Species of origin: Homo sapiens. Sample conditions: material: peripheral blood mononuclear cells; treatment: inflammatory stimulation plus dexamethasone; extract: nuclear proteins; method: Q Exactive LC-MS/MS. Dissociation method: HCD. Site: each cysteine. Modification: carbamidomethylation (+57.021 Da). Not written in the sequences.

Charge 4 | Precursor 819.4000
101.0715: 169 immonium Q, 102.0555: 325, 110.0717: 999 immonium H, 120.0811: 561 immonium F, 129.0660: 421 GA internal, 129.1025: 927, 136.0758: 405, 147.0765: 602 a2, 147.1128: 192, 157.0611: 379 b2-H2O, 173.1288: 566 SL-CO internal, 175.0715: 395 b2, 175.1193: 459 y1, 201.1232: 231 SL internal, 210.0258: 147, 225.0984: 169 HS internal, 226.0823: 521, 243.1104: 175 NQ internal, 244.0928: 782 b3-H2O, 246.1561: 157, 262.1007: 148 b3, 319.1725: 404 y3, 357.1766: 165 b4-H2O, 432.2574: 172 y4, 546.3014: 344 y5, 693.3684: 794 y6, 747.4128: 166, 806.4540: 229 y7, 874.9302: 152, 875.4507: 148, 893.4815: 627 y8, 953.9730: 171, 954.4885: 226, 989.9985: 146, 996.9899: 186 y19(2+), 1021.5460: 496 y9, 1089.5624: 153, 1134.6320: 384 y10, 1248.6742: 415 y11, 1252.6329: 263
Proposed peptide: SSSLNQQGAHSALSSASTSSHNLQSIFNIGSR selected as M+1
Probability: 0.40
Runners-up: SSSLNQQGAHSALSSASTSSHN[Deamidated]LQSIFNIGSR - 0.15; SSSLN[Deamidated]QQGAHSALSSASTSSHNLQSIFNIGSR - 0.15; SSSLNQQ[Deamidated]GAHSALSSASTSSHNLQSIFNIGSR - 0.10
Precursor neutral mass: 3273.571 Da (M+1 peak)